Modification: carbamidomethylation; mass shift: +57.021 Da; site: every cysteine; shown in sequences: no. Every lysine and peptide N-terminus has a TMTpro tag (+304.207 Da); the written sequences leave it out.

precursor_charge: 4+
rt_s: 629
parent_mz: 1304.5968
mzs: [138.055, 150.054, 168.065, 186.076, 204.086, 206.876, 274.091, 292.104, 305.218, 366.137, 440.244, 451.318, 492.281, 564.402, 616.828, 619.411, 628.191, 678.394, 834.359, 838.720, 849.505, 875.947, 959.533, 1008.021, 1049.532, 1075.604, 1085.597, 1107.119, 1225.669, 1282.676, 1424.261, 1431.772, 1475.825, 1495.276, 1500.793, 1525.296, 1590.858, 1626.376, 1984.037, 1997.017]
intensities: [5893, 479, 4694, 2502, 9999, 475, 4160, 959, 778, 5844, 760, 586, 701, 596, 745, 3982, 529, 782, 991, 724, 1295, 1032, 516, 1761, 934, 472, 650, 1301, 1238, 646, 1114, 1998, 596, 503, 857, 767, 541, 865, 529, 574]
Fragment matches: no ion series assigned
Suggested sequence: unknown
Precursor neutral mass: 5214.358 Da

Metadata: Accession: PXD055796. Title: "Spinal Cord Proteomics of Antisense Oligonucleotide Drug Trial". Sample: Homo sapiens. Proteolytic enzyme: trypsin. Run on Orbitrap Astral, fragmented with HCD.